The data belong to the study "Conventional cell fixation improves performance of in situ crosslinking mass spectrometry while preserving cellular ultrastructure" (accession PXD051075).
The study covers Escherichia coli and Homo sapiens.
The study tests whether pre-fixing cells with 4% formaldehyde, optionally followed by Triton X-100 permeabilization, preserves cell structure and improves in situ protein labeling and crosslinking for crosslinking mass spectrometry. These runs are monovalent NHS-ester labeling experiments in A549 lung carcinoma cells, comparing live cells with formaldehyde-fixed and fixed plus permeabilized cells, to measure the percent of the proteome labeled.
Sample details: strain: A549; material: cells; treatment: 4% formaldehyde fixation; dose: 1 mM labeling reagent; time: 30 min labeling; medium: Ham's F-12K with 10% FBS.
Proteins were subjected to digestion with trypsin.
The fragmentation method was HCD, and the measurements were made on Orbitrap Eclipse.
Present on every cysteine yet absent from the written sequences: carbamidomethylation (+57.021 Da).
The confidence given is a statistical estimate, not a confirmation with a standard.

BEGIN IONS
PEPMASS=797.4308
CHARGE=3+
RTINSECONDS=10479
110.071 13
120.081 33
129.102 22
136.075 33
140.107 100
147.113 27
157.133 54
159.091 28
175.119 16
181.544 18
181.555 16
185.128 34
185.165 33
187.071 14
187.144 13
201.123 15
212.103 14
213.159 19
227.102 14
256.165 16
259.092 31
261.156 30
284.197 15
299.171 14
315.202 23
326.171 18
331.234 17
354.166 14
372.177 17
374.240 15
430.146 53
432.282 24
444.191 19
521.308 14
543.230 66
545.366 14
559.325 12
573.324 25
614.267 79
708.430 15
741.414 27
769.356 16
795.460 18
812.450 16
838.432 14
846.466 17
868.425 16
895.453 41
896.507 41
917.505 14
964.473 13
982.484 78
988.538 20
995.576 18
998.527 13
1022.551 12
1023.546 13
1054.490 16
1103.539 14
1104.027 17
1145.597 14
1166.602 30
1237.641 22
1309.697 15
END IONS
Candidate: EELVK[Propionyl]NLGTIAK[Propionyl]SGTSEFLNK
Reliability: 90%
Mods: propionylation on K5 and propionylation on K12
Backbone bonds with an ion: 11 of 20
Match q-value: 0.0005
Source protein: Endoplasmin (HSP90B1, P14625)
Order not shown by the fragments: V4-I10, T15-E17
Marked peaks: 120.081 [imm. F], 129.102 [y1-H2O], 147.113 [y1], 259.092 [b2], 261.156 [y2], 354.166 [b3-H2O], 372.177 [b3], 374.240 [y3], 521.308 [y4], 838.432 [y7], 895.453 [y8], 964.473 [y9-H2O], 982.484 [y9], 1022.551 [b9-H2O], 1023.546 [b9-H2O isotope], 1166.602 [y10], 1237.641 [y11]